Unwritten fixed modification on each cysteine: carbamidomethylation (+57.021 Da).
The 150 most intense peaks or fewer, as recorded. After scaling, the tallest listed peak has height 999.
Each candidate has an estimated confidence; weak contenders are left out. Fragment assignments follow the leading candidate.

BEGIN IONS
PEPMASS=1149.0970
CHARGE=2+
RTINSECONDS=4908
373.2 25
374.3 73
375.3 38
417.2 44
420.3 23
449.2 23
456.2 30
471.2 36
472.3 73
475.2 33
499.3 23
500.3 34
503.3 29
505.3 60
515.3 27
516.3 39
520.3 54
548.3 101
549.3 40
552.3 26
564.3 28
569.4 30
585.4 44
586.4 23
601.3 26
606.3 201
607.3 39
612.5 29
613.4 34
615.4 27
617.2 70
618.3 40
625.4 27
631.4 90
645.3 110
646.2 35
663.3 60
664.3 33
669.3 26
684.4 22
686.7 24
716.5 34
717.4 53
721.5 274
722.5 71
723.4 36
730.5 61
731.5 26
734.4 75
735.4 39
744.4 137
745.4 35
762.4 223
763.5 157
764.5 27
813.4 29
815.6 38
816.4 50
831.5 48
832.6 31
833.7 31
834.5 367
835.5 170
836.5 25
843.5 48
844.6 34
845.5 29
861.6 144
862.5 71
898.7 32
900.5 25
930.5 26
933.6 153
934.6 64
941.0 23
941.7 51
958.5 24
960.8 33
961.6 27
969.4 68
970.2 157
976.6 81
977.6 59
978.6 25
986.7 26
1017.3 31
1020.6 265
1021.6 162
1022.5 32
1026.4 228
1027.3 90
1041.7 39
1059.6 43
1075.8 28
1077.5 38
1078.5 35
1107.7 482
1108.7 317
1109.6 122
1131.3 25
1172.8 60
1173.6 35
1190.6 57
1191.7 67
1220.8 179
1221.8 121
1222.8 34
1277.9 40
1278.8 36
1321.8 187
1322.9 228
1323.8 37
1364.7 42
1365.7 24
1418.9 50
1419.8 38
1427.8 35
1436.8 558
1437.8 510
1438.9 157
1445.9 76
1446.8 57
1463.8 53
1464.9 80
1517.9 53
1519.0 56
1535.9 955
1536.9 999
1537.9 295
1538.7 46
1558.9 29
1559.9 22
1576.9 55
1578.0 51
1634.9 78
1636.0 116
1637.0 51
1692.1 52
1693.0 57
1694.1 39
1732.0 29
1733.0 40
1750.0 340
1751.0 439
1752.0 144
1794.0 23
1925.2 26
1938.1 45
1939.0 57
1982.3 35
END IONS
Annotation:
y4+	374.3
y5+ +M	505.3
y6+ +T	606.3
y7+ +D	721.5
y8+ +L	834.5
y9+ +V	933.6
y10+ +S	1020.6
y11+ +S	1107.7
y12+ +L	1220.8
y13+ +T	1321.8
y14+ +D	1436.8
y15+ +V	1535.9
y16+ +V	1634.9
y17+ +N[Deamidated]	1750.0
y19+ +GM	1938.1
y20++ +L	1026.4
b5+	548.3
b6+ +N[Deamidated]	663.3
b7+ +V	762.4
b8+ +V	861.6
b9+ +D	976.6
b11+ +TL	1190.6
b12+ +S	1277.9
b13+ +S	1364.7
b14+ +V	1463.8
b15+ +L	1576.9
y15-H2O+	1517.9
y17-H2O+	1732.0
y17-NH3+	1733.0
b6-H2O+	645.3
b7-H2O+	744.4
b8-H2O+	843.5
b9-H2O+	958.5
b10-H2O+	1059.6
b14-H2O+	1445.9
b15-H2O+	1558.9
a5+	520.3
a7+	734.4
b5+ M+1	549.3
y6+ M+1	607.3
b6-H2O+ M+1	646.2
b6+ M+1	664.3
y7+ M+1	722.5
y8+ M+1	835.5
b8+ M+1	862.5
y9+ M+1	934.6
b9+ M+1	977.6
y10+ M+1	1021.6
y11+ M+1	1108.7
y12+ M+1	1221.8
b12+ M+1	1278.8
b13+ M+1	1365.7
y14+ M+1	1437.8
y15+ M+1	1536.9
b15+ M+1	1578.0
y17+ M+1	1751.0
y19+ M+1	1939.0
Best match: VFLGMN[Deamidated]VVDTLSSVLDTMGVAK
Certainty: confident
PTMs: deamidation on N6
Mass error: +4.3 ppm
Matched intensity: 67%
Backbone bonds with an ion: 16 of 21
Precursor neutral mass: 2296.179 Da
Stretches of unproven order: V1-F2, G4-M5, G19-K22

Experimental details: The sample under study is from Cutibacterium granulosum DSM 20700. Cleaved with trypsin. The peptide ions were fragmented by CID; the mass spectrometer was Orbitrap Fusion Lumos. Fragments were measured at unit resolution, so match them within 0.5 m/z.